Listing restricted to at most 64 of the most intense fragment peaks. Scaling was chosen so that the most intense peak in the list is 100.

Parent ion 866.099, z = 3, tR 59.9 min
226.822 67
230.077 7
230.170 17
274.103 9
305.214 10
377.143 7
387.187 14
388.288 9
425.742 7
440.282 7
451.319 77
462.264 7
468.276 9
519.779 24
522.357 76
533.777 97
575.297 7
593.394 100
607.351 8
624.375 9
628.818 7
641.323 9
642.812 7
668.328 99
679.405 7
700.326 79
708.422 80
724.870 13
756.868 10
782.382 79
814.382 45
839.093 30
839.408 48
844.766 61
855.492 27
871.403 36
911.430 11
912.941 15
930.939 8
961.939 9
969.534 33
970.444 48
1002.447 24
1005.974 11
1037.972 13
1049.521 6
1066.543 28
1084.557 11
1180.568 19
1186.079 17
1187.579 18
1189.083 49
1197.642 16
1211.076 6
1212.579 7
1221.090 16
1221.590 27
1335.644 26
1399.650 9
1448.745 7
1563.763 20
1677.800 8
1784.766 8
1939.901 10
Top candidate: (+304.21)-YRPETDM(+15.99)ADLDNFDAAK(+304.21), 0.99
Molecular formula: C100[13C]14H176N24[15N]4O38S
Monoisotopic mass: 2595.2772 Da
Intensity explained: 57%
Bonds covered: 13 of 16
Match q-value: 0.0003
Measured neutral mass: 2595.275 Da
Residues the ladder does not order: P3-E4, T5-D6, M7-A8
Peak assignments:
230.077  int(DN)
305.214  tag ion
377.143  int(DNF)
425.742  b4^2
440.282  a1
451.319  y1
468.276  b1
522.357  y2
533.777  b6^2
593.394  y3
607.351  b2-NH3
624.375  b2
642.812  b8^2
700.326  b9^2
708.422  y4
756.868  b10^2
814.382  b11^2
844.766  p-CH4SO^3
855.492  y5
871.403  b12^2
969.534  y6
1002.447  b14^2
1037.972  b15^2
1049.521  b6-NH3
1066.543  b6
1084.557  y7
1197.642  y8
1335.644  b9-CH4SO
1399.650  b9
1563.763  b11-CH4SO
1677.800  b12-CH4SO
1939.901  b14-CH4SO

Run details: Protein digestion was performed with trypsin. Mass spectrometer used: Orbitrap Fusion Lumos.